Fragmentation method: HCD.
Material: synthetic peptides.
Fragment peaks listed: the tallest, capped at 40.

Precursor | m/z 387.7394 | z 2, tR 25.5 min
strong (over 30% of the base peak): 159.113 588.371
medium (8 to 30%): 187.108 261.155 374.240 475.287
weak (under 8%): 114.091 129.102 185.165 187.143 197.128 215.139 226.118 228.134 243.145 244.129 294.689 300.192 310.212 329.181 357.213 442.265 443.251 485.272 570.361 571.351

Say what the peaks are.
261.155 is y2 +NK, 374.240 is y3 +I, 475.287 is y4 +T, 588.371 is y5 +I, 294.689 is y5(2+), 187.108 is b2 +SV, 300.192 is b3 +I, 129.102 is y1-18, 243.145 is y2-18, 244.129 is y2-17, 357.213 is y3-17, 570.361 is y5-18, 159.113 is a2, 187.143 is IT-28 internal, 197.128 is IT-18 internal, 215.139 is IT internal, 228.134 is IN internal, 329.181 is TIN internal, 442.265 is ITIN internal

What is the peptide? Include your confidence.
SVITINK, probability 95%

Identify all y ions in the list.
y2, y3, y4 and y5.

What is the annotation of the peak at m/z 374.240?
m/z 374.240 is y3: the last 3 residues (INK), charge 1+.